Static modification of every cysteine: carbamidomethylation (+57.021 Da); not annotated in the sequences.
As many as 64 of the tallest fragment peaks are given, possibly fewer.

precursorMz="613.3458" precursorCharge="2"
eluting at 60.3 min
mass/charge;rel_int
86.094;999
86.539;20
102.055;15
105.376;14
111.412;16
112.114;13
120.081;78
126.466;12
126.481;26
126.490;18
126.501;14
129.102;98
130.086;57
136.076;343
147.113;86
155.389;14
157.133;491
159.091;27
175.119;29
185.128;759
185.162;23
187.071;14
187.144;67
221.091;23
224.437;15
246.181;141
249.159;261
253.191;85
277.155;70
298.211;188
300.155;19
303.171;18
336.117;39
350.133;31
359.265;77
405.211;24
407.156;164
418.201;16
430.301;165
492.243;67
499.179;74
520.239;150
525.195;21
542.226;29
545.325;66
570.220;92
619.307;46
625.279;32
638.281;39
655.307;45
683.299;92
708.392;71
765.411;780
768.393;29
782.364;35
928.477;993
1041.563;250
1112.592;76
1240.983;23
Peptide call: LAIYGYDAIVK [secure, 99%]
Modified residues: none; Chemical formula: C59H92N12O16; Specificity: one end was not made by the enzyme
Peak annotations:
mz,ion
928.477,y8
765.411,y7
185.128,b2
157.133,a2
136.076,Y immonium
249.159,IY-CO internal
1041.563,y9
298.211,b3
430.301,y4
407.156,GYDA internal
246.181,y2
129.102,y1-H2O
147.113,y1
359.265,y3
1112.592,y10
499.179,YGYD internal
708.392,y6
277.155,IY internal
545.325,y5
130.086,y1-NH3
336.117,GYD internal
350.133,YDA internal
405.211,AIYG internal
221.091,YG internal
300.155,DAI internal
187.071,DA internal

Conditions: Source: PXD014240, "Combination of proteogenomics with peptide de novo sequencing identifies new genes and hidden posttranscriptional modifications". The material is from Sordaria macrospora. Sample details: strain: R19027 (wild type); genotype: wild type; genome: PRJNA391581; material: mycelium; time: 7 days; medium: BMM liquid medium; method: trypsin digestion, pH 8. Protease used: trypsin.